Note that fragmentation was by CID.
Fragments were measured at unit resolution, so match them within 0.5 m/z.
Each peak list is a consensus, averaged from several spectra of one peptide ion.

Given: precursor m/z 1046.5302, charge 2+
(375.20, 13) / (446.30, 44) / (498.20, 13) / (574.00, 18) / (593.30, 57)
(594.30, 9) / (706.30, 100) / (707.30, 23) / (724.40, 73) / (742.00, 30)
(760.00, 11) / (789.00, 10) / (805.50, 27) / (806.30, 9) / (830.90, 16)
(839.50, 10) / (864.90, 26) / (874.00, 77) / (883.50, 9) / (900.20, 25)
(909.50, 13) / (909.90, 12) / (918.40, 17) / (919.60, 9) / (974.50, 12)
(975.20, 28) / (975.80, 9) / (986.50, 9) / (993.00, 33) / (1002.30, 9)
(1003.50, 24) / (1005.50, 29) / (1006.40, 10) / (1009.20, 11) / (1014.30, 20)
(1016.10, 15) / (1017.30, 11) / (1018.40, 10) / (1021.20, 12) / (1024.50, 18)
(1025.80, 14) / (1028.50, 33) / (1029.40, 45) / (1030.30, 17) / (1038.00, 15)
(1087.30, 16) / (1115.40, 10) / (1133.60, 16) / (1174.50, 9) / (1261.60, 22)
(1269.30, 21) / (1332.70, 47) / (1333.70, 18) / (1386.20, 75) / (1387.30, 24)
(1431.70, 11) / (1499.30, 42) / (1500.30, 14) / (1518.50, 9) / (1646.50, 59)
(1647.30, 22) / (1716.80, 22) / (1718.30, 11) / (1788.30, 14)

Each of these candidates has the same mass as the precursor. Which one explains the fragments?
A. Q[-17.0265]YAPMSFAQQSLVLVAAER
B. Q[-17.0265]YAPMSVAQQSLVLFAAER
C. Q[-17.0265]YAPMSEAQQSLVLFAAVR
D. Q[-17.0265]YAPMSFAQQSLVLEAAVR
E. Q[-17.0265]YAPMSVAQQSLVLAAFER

Result: B, Q[-17.0265]YAPMSVAQQSLVLFAAER.

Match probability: 99%
Annotated peaks: 375.20 y3 +AER, 446.30 y4 +A, 593.30 y5 +F, 706.30 y6 +L, 805.50 y7 +V, 918.40 y8 +L, 1005.50 y9 +S, 1133.60 y10 +Q, 1261.60 y11 +Q, 1332.70 y12 +A, 1431.70 y13 +V, 874.00 y16^2 +PMS, 909.50 y17^2 +A, 574.00 b5, 1087.30 b10, 1174.50 b11 +S, 1646.50 b15, 760.00 y14^2 or b7, 594.30 y5 isotope, 707.30 y6 isotope, 919.60 y8 isotope, 1006.40 y9 isotope, 1333.70 y12 isotope, 1647.30 b15 isotope